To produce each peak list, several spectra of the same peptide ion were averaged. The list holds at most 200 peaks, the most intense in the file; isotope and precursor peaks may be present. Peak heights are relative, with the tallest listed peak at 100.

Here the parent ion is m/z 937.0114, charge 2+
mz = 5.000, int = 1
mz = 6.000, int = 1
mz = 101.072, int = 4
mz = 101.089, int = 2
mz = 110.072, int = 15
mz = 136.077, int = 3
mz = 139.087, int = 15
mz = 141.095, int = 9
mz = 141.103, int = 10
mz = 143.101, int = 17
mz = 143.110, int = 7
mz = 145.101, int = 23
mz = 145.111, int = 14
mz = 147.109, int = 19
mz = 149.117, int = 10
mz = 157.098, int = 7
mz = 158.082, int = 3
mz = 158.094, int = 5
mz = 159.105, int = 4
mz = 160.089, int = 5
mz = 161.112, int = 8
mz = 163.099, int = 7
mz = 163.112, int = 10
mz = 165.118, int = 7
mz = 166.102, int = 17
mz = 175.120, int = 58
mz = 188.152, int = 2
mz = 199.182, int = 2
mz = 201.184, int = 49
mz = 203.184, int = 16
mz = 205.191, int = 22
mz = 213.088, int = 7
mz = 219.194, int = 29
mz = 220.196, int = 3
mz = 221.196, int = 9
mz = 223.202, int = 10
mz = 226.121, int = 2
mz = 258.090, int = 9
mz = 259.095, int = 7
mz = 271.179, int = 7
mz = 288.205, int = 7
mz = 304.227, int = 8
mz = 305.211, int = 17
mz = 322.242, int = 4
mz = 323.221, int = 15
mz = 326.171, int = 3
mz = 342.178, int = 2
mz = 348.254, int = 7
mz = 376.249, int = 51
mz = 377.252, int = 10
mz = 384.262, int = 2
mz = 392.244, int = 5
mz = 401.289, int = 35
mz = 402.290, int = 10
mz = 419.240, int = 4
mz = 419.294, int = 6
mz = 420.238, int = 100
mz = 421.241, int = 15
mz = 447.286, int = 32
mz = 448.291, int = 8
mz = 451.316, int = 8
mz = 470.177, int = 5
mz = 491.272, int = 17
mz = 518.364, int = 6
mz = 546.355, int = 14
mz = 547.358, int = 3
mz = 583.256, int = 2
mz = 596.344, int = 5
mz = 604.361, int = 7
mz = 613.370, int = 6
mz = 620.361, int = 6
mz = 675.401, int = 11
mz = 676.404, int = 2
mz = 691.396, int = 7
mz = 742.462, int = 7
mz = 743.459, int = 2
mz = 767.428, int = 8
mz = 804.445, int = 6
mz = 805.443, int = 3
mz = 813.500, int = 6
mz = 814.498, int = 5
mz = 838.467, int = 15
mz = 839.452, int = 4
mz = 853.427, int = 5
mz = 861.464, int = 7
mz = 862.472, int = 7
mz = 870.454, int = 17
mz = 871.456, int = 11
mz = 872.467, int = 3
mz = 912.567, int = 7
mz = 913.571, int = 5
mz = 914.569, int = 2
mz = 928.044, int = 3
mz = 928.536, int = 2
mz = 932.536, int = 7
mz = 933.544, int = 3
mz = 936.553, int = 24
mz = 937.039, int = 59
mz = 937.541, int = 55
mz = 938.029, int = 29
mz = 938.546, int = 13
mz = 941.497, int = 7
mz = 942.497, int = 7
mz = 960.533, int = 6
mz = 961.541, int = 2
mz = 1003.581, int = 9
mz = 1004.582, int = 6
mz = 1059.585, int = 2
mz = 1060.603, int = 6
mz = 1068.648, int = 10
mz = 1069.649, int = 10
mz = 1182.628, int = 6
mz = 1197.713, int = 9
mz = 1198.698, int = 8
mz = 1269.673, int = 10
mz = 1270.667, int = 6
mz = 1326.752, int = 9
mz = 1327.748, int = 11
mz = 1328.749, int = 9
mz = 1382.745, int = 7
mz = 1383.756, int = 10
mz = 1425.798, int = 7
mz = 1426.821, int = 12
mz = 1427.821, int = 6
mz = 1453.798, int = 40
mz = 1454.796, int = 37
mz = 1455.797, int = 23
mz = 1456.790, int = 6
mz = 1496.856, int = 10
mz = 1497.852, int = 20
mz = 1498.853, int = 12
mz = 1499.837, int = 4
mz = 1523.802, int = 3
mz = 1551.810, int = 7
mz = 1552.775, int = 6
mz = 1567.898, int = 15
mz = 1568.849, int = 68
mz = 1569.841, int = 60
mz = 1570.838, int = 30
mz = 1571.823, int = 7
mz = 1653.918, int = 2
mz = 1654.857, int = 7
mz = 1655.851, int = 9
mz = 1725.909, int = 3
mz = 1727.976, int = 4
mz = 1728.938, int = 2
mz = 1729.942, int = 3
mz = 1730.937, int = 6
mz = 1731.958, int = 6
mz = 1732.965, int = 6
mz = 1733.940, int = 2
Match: [iTRAQ8plex]-N[Deamidated]ALSLQAPC[Carbamidomethyl]PDIIR - 0.99
Mods: an iTRAQ 8-plex tag on the N-terminus, deamidation on N1 and carbamidomethylation on C9
Monoisotopic mass: 1872.0082 Da
Explained intensity: 30%
Cleavages seen: 10 of 13
Protein: L-fucose mutarotase (fucU, P0AEN8)
Location: 91-104
Species: Escherichia coli
What each peak is: 175.120 (y1), 288.205 (y2), 401.289 (y3), 613.370 (y5), 870.454 (y7), 941.497 (y8), 1182.628 (y10), 1269.673 (y11), 1382.745 (y12), 1453.798 (y13), 420.238 (b1), 491.272 (b2), 604.361 (b3), 691.396 (b4), 932.536 (b6), 1003.581 (b7), 158.094 (y1-NH3), 271.179 (y2-NH3), 384.262 (y3-NH3), 596.344 (y5-NH3), 853.427 (y7-NH3), 392.244 (a1), 326.171 (PDI internal), 470.177 (PC[Carbamidomethyl]PD internal), 583.256 (PC[Carbamidomethyl]PDI internal), 101.072 (imm. Q), 305.211 (intact tag), 402.290 (y3 isotope), 421.241 (b1 isotope), 871.456 (y7 isotope), 872.467 (y7 2nd isotope), 933.544 (b6 isotope), 942.497 (y8 isotope), 1004.582 (b7 isotope), 1270.667 (y11 isotope), 1383.756 (y12 isotope), 1454.796 (y13 isotope), 1455.797 (y13 2nd isotope), 1456.790 (y13 3rd isotope)

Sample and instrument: The material is from Escherichia coli. Fragmented using HCD.